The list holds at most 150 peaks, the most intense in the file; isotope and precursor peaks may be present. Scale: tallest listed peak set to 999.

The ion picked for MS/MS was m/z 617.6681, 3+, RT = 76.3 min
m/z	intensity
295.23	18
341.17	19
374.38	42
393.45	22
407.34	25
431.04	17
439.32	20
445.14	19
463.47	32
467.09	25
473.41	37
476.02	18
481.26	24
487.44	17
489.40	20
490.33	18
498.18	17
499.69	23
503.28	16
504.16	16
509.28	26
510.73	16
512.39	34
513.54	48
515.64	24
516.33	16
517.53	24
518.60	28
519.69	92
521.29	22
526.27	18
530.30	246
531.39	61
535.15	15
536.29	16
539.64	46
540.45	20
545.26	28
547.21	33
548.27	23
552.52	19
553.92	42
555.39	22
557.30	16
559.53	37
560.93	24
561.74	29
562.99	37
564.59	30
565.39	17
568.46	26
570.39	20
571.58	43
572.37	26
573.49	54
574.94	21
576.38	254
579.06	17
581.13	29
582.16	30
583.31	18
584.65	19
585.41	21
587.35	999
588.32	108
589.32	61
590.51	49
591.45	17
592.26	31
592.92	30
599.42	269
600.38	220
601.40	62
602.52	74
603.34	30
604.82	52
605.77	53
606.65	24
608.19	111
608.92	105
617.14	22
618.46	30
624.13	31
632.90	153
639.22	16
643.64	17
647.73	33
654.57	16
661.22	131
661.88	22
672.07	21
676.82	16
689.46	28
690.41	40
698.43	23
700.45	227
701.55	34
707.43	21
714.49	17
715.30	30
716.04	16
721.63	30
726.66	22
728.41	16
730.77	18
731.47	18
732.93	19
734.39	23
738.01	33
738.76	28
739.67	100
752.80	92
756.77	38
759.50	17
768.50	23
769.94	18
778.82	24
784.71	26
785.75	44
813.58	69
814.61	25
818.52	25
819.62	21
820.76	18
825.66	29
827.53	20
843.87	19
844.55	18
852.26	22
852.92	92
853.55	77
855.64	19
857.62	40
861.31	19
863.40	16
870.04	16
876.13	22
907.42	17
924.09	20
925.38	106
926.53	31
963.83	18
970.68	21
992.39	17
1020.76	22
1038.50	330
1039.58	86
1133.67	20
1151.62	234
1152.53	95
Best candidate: FFDVTEGEILLGGVNIK, probability 99%
Elemental formula: C86H135N19O26
Calculated monoisotopic mass: 1849.9826 Da
Error: -0.1 ppm
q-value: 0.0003
Observed mass: 1849.982 Da
Ion assignments: 587.35 y6, 1038.50 b9, 576.38 b10++, 530.30 y5, 1151.62 b10, 700.45 y7, 632.90 b11++, 661.22 b12++, 588.32 y6 isotope, 925.38 b8, 739.67 b14++, 1152.53 b10 isotope, 519.69 b9++ or y10-H2O++, 852.92 b16++ or y16++, 1039.58 b9 isotope, 813.58 y8, 531.39 y5 isotope, 473.41 y4, 701.55 y7 isotope, 592.26 b5-H2O, 509.28 b4, 814.61 y8 isotope

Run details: Sample source (organism): Clostridioides difficile 050-P50-2011. The sample: material: cells (cytoplasmic proteome); genotype: wild type; treatment: low iron; dose: 0.2 µM iron; time: exponential growth phase; medium: Clostridium difficile minimal medium (CDMM). Enzyme used for proteolysis: trypsin. Instrument and fragmentation method: LTQ Orbitrap Elite, CID. MS2 resolution: low (0.5 m/z tolerance).